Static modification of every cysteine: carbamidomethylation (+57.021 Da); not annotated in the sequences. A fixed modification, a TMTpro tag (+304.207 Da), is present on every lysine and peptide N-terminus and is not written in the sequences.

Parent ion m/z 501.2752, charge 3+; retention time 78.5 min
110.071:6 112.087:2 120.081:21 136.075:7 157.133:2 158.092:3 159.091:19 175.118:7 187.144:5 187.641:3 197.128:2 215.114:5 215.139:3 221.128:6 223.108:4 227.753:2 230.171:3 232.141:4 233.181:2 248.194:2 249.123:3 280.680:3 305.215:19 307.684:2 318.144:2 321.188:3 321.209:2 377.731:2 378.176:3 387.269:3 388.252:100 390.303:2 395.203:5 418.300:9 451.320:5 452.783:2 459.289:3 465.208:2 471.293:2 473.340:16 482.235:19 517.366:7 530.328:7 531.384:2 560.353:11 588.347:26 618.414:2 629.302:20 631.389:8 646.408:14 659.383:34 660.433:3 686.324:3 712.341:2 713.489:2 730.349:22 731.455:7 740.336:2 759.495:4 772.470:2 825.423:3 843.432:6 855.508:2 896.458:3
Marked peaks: 175.118 [y1 +R], 232.141 [y2 +G], 395.203 [y3 +Y], 482.235 [y4 +S], 629.302 [y5 +F], 730.349 [y6 +T], 843.432 [y7 +L], 588.347 [b2 +PW], 659.383 [b3 +A], 772.470 [b4 +L], 158.092 [y1-NH3], 215.114 [y2-NH3], 378.176 [y3-NH3], 465.208 [y4-NH3], 712.341 [y6-H2O], 825.423 [y7-H2O], 896.458 [y8-H2O], 855.508 [b5-H2O], 560.353 [a2], 631.389 [a3], 187.144 [int(LT-CO)], 197.128 [int(LT-H2O)], 215.139 [int(LT)], 221.128 [int(TF-CO)], 249.123 [int(TF)], 112.087 [imm(R-NH3)], 120.081 [imm(F)], 136.075 [imm(Y)], 159.091 [imm(W)], 305.215 [intact tag]
Peptide candidates:
1) PWALTFSYGR, 99%
Elemental formula: C66[13C]7H105N15[15N]2O17
Precursor error: -0.8 ppm
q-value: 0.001
Measured neutral mass: 1500.804 Da
Stretches of unproven order: P1-W2

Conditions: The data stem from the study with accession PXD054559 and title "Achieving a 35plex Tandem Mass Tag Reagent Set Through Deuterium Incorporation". The biological material was derived from Homo sapiens. Conditions of this sample: material: cells. Peptides were produced with trypsin as the protease. Which fragmentation method? HCD.